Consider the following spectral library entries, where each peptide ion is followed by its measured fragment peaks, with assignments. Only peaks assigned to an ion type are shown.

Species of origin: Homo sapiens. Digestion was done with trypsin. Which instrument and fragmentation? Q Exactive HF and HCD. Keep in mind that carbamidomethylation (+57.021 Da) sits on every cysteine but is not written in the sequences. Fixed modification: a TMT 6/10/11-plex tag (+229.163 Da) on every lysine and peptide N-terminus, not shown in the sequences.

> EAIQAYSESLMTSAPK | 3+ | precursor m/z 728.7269
136.076;52 imm(Y)
199.071;8 internal-SE-H2O
217.082;5 internal-SE
230.170;32 cleaved tag
237.168;4 y2++
359.213;7 b1
376.276;24 y1
430.250;19 b2
473.329;100 y2
515.339;4 a3
543.334;32 b3
544.366;12 y3
631.398;14 y4
643.398;4 a4
671.393;51 b4
714.435;5 y5-H2O
732.445;14 y5
742.430;71 b5
863.487;6 y6
877.498;5 a6
905.493;27 b6
974.515;4 b7-H2O
992.525;6 b7
1121.568;4 b8
1190.589;15 b9-H2O
1208.600;4 b9
Match confidence: secure

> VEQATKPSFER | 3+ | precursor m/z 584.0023
120.081;10 imm(F)
158.092;8 y1-NH3
175.119;46 y1
230.170;100 cleaved tag
301.244;12 a1
329.239;14 b1
430.286;5 a2
458.281;19 b2
558.345;18 b6++
586.340;14 b3
618.288;6 y5-NH3
635.315;21 y5
657.376;8 b4
711.382;8 y10++
758.422;6 b5
Match confidence: secure

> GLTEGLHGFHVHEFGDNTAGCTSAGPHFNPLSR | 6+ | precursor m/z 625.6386
110.072;100 imm(H)
120.081;14 imm(F)
133.043;9 imm(C(cam))
175.119;14 y1
207.124;6 internal-PH-CO
230.170;12 cleaved tag
235.119;10 internal-PH
267.109;9 internal-HE
342.156;6 internal-HGF
435.732;10 y7++
469.269;11 b7++
472.288;23 y4
484.259;6 y8++
497.780;18 b8++
512.770;7 y9++
548.288;9 y10++
548.621;13 b13+++
571.314;10 b9++
586.331;22 y5
591.804;11 y11++
630.366;12 b4
639.843;31 b10++
642.328;7 y12++
654.994;11 b16+++
687.388;31 b5
689.377;11 b11++
693.008;8 b17+++
733.399;32 y6
772.477;14 a6
800.471;27 b6
822.427;6 b13++
870.458;11 y7
967.510;10 y8
1024.532;15 y9
Match confidence: secure